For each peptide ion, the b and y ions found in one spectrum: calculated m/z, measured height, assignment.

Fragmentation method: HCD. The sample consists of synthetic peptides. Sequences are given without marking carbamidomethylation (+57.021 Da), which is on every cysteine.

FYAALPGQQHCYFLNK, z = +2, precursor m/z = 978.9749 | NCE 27
(147.113,0.010) y1
(261.156,0.080) y2
(311.139,0.110) b2
(374.240,0.030) y3
(382.176,0.300) b3
(453.213,0.310) b4
(555.263,0.010) y8^2
(566.297,0.110) b5
(647.803,0.020) y10^2
(684.372,0.020) y5
(696.330,0.490) y11^2
(752.872,0.100) y12^2
(788.390,0.060) y13^2
(823.909,0.090) y14^2
(844.402,0.030) y6
(905.441,0.020) y15^2
(905.922,0.010) b15^2
(981.461,0.050) y7
(1109.520,0.020) y8
(1113.548,0.020) b10
(1237.578,0.020) y9
(1273.578,0.010) b11
(1294.600,0.050) y10
(1391.652,1.000) y11
(1436.642,0.020) b12
(1504.737,0.070) y12
(1575.774,0.020) y13
(1583.710,0.020) b13
(1646.811,0.020) y14
(1696.794,0.020) b14

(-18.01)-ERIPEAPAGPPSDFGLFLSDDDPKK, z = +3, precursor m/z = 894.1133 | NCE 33
(147.113,0.120) y1
(268.140,0.110) b2
(275.208,0.070) y2
(339.682,0.040) b6^2
(372.261,0.840) y3
(381.224,0.150) b3
(388.208,0.060) b7^2
(423.727,0.060) b8^2
(452.238,0.050) b9^2
(487.287,0.090) y4
(532.767,0.040) y9^2
(602.314,0.110) y5
(607.320,0.250) b5
(678.357,0.710) b6
(717.341,0.100) y6
(752.365,0.020) b15^2
(775.410,0.030) b7
(804.373,0.460) y7
(846.447,0.310) b8
(889.436,0.110) y16^2
(903.468,1.000) b9
(917.457,0.330) y8
(917.947,0.030) y17^2
(1000.521,0.030) b10
(1064.526,0.290) y9
(1177.610,0.050) y10
(1184.606,0.030) b12
(1234.631,0.140) y11
(1299.633,0.240) b13
(1381.700,0.060) y12
(1496.727,0.030) y13
(1503.723,0.200) b15
(1583.759,0.030) y14
(1616.807,0.050) b16
(1680.812,0.070) y15

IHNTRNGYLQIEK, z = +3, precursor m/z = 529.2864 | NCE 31
(147.113,0.217) y1
(251.150,0.362) b2
(276.155,0.101) y2
(365.193,0.029) b3
(389.239,0.058) y3
(466.241,0.043) b4
(478.738,0.130) b8^2
(517.298,0.029) y4
(535.281,0.116) b9^2
(599.310,0.348) b10^2
(611.333,0.116) y10^2
(630.382,0.043) y5
(655.852,0.058) b11^2
(668.354,1.000) y11^2
(720.373,0.043) b12^2
(736.884,0.290) y12^2
(956.470,0.029) b8
(1069.554,0.043) b9
(1197.612,0.029) b10

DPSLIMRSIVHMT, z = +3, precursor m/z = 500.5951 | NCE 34
(120.066,0.140) y1
(213.087,0.560) b2
(251.106,0.520) y2
(300.119,0.350) b3
(388.165,0.410) y3
(407.218,0.020) b7^2
(413.203,0.050) b4
(422.229,0.120) y7^2
(450.734,0.020) b8^2
(487.233,0.110) y4
(487.749,0.550) y8^2
(507.276,0.020) b9^2
(526.287,0.030) b5
(544.291,0.830) y9^2
(556.810,0.020) b10^2
(600.833,0.350) y10^2
(625.340,0.040) b11^2
(644.349,1.000) y11^2
(687.349,0.040) y6
(692.876,0.080) y12^2
(843.451,0.020) y7
(974.491,0.050) y8
(1013.545,0.020) b9
(1087.575,0.030) y9
(1112.613,0.080) b10

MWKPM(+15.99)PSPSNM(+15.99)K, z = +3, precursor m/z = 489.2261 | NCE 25
(147.113,0.040) y1
(294.148,0.010) y2
(296.642,0.050) y5^2
(318.127,0.140) b2
(345.659,0.020) b5^2
(388.684,0.040) y7^2
(394.185,0.010) b6^2
(408.191,0.010) y3
(437.701,0.280) b7^2
(446.222,0.020) b3
(495.223,0.020) y4
(510.728,0.200) y9^2
(543.275,0.060) b4
(574.776,0.450) y10^2
(586.765,0.070) b10^2
(592.276,0.720) y5
(660.283,0.030) b11^2
(667.815,1.000) y11^2
(679.308,0.020) y6
(690.310,0.040) b5
(776.361,0.120) y7
(874.395,0.020) b7
(1020.449,0.130) y9

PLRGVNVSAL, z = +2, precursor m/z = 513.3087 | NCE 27
(132.102,0.435) y1
(203.139,0.647) y2
(290.171,0.212) y3
(319.193,0.306) b6^2
(367.245,0.047) b3
(368.727,0.541) b7^2
(412.243,0.847) b8^2
(447.761,0.494) b9^2
(503.282,0.012) y5
(523.335,0.129) b5
(637.378,0.459) b6
(736.446,0.812) b7
(815.473,0.059) y8
(823.478,1.000) b8
(894.516,0.800) b9
(928.557,0.035) y9

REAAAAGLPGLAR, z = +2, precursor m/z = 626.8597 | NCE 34
(175.119,1.000) y1
(286.151,0.182) b2
(513.314,0.273) y5
(570.299,0.182) b6
(683.420,0.182) y7
(740.405,0.636) b8
(754.457,0.182) y8
(825.494,0.182) y9
(894.479,0.182) b10
(896.531,0.091) y10
(967.568,0.273) y11
(1078.600,0.182) b12
(1096.611,0.273) y12

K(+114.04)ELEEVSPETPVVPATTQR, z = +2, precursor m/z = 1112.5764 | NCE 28
(175.119,0.020) y1
(372.188,0.090) b2
(404.225,0.020) y3
(485.272,0.110) b3
(505.273,0.030) y4
(576.310,0.010) y5
(614.314,0.100) b4
(673.363,1.000) y6
(743.357,0.150) b5
(772.431,0.140) y7
(842.425,0.430) b6
(929.457,0.480) b7
(968.552,0.470) y9
(1069.600,0.120) y10
(1155.553,0.060) b9
(1198.643,0.030) y11
(1256.600,0.200) b10
(1295.695,0.810) y12
(1382.727,0.650) y13
(1452.722,0.040) b12
(1481.796,0.150) y14
(1551.790,0.260) b13
(1610.838,0.090) y15
(1739.881,0.050) y16
(1852.965,0.030) y17

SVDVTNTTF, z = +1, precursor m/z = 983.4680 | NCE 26
(187.108,0.160) b2
(267.134,0.150) y2
(302.135,0.640) b3
(368.182,0.140) y3
(401.203,0.500) b4
(482.225,0.230) y4
(502.251,0.650) b5
(583.272,0.500) y5
(616.294,0.260) b6
(717.341,1.000) b7
(818.389,0.400) b8

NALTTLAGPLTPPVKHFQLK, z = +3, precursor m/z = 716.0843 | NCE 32
(147.113,0.030) y1
(186.087,0.520) b2
(260.197,0.060) y2
(268.166,0.090) y4^2
(299.171,0.640) b3
(388.255,0.040) y3
(400.219,0.110) b4
(498.803,0.030) y8^2
(501.267,0.010) b5
(535.324,0.120) y4
(547.329,0.440) y9^2
(597.853,0.060) y10^2
(672.383,0.130) y5
(685.388,0.050) b7
(702.922,0.300) y12^2
(731.432,0.440) y13^2
(766.951,0.390) y14^2
(800.478,0.060) y6
(823.493,0.180) y15^2
(874.017,0.260) y16^2
(924.541,0.460) y17^2
(981.083,0.140) y18^2
(996.599,0.110) y8
(1093.652,1.000) y9
(1194.699,0.160) y10
(1404.836,0.050) y12
(1461.858,0.050) y13

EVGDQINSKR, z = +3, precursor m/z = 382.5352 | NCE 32
(175.119,0.382) y1
(229.118,0.015) b2
(252.648,0.088) y4^2
(303.214,0.088) y2
(309.190,0.059) y5^2
(373.219,0.118) y6^2
(390.246,0.279) y3
(430.733,0.088) y7^2
(459.244,0.221) y8^2
(504.289,1.000) y4
(508.778,0.015) y9^2
(617.373,0.500) y5
(745.432,0.103) y6